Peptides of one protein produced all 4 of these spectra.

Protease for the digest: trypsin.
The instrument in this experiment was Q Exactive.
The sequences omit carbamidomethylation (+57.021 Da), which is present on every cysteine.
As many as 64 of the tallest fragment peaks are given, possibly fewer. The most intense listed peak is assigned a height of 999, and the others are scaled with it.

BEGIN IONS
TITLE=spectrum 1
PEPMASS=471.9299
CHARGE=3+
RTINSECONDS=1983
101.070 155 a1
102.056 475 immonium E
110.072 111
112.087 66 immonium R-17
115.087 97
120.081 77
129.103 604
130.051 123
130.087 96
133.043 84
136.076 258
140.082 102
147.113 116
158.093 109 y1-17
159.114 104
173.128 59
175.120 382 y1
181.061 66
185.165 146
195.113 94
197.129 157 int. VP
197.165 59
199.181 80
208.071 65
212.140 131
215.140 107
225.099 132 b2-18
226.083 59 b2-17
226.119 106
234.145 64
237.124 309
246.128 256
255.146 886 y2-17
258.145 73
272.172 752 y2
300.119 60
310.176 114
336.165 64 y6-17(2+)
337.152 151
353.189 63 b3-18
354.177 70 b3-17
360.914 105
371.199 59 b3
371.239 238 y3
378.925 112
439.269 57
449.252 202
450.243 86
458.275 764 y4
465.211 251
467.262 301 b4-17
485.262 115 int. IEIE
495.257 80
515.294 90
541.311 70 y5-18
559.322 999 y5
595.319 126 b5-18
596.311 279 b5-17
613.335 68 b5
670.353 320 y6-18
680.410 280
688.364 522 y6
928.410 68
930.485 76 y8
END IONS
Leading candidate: QNKIEIETSVPR
Probability: 99%

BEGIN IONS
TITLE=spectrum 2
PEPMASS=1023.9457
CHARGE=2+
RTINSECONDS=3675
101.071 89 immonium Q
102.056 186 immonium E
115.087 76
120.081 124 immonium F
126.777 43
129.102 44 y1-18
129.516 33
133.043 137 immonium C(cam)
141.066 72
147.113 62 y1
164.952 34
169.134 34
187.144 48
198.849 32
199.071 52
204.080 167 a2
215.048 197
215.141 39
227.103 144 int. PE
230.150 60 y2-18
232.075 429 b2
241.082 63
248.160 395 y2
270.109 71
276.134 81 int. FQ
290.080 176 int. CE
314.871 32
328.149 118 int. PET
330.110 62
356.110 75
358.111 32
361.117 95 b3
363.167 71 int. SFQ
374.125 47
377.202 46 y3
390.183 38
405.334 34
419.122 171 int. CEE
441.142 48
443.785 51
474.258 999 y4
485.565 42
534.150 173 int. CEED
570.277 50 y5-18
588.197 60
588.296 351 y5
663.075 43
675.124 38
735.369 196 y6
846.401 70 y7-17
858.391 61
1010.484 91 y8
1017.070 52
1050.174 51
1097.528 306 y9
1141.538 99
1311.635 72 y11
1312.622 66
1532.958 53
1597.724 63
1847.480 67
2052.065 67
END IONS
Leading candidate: ACEEDMTLSFQFNPETK
Probability: 99%

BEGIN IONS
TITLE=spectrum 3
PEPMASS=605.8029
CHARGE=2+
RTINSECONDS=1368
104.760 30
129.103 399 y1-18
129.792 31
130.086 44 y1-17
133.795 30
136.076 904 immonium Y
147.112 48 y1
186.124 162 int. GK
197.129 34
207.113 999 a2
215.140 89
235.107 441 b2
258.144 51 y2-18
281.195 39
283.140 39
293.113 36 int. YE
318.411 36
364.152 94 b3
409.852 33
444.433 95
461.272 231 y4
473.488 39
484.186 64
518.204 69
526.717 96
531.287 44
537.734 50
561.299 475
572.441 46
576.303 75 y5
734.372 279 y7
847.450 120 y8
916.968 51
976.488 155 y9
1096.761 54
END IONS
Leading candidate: AYEISADGKEK
Probability: 99%

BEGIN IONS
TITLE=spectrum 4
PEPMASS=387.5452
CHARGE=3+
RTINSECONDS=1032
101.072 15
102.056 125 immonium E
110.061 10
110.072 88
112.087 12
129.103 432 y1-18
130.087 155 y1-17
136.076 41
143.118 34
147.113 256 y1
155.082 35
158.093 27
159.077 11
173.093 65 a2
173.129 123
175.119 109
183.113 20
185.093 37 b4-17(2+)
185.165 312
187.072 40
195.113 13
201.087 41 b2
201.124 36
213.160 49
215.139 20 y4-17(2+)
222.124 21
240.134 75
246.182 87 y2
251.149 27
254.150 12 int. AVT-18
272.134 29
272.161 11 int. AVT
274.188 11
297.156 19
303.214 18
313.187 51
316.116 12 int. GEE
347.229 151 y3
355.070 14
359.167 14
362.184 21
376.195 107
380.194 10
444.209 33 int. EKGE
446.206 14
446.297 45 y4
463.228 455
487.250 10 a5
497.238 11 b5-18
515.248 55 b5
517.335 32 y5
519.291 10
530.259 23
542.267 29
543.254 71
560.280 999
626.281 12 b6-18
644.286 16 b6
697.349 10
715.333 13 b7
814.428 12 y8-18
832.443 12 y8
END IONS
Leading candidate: AEKGEEAVTVK
Probability: 99%

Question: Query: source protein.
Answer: Elongation factor G (fusA, A0A0B7GUM4, Treponema phagedenis).

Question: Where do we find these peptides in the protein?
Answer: AYEISADGKEK (181-191), AEKGEEAVTVK (284-294), ACEEDMTLSFQFNPETK (422-438), QNKIEIETSVPR (460-471).

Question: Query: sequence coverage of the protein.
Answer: 7% of the sequence (51 out of 693 residues).